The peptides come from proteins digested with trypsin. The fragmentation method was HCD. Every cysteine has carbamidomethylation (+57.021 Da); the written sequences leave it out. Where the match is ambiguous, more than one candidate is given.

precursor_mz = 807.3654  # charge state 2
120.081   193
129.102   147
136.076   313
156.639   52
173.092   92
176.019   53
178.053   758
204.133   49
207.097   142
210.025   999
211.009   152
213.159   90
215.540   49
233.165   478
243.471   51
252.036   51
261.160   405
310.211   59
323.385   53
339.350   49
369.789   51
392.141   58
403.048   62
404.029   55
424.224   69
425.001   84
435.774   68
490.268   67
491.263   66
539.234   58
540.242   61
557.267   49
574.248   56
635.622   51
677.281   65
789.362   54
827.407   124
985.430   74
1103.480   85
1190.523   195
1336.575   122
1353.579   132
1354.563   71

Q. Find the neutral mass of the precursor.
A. M = (m/z − 1.00728) × 2 = 1612.716 Da.

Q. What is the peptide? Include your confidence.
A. FLYSM[Oxidation]EGVNHAAATS
Confidence: 99%

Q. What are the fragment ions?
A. [(233.165, "a2"), (261.160, "b2"), (136.076, "imm(Y)"), (1190.523, "y12"), (120.081, "imm(F)"), (207.097, "y2"), (1353.579, "y13"), (827.407, "y9"), (1103.480, "y11"), (424.224, "b3"), (677.281, "y13++"), (557.267, "y6")]

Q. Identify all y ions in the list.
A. y2, y6, y9, y11, y12 and y13.

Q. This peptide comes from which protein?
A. Ribulose bisphosphate carboxylase large chain (rbcL, G9FID8, Phaeocystis antarctica), residues 222 to 236; the same sequence is also encoded elsewhere (other genes: 1).

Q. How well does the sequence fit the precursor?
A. Calculated m/z 807.3669 implies an error of -1.8 ppm.

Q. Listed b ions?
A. b2 and b3.